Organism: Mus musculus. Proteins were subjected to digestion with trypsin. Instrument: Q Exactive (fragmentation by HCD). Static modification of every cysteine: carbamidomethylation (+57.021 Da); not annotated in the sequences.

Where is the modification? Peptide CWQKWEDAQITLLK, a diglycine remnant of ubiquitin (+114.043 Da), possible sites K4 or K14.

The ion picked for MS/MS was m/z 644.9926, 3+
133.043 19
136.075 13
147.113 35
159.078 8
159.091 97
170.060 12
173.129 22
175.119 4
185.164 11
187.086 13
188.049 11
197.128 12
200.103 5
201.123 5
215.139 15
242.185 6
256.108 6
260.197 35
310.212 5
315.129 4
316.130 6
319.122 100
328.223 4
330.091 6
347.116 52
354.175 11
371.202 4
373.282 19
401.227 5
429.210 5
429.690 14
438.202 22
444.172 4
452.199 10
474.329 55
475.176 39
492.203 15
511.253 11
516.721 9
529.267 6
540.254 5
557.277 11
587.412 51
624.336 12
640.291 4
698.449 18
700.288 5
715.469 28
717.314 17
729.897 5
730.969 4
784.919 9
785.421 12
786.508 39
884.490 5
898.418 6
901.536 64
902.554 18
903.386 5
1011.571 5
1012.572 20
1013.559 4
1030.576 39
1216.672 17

Fits K4, not K14: y4 at 474.329, y5 at 587.412 and y8 at 901.536. K4 bears the modification, and the peptide is CWQK[GG]WEDAQITLLK.

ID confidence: very strong, 99%
Ions assigned: 147.113: y1 +K, 260.197: y2 +L, 373.282: y3 +L, 474.329: y4 +T, 587.412: y5 +I, 715.469: y6 +Q, 786.508: y7 +A, 901.536: y8 +D, 1030.576: y9 +E, 729.897: y11++ +K[GG]W, 347.116: b2 +CW, 475.176: b3 +Q, 717.314: b4 +K[GG], 903.386: b5 +W, 452.199: b5++, 516.721: b6++ +E, 242.185: y2-H2O, 698.449: y6-NH3, 1012.572: y9-H2O, 1013.559: y9-NH3, 784.919: y12-H2O++, 785.421: y12-NH3++, 700.288: b4-NH3, 133.043: a1, 319.122: a2, 197.128: internal-IT-H2O, 200.103: internal-AQ, 215.139: internal-IT, 310.212: internal-ITL-H2O, 315.129: internal-DAQ, 316.130: internal-WE, 328.223: internal-ITL, 371.202: internal-QK[GG], 444.172: internal-EDAQ, 159.091: W immonium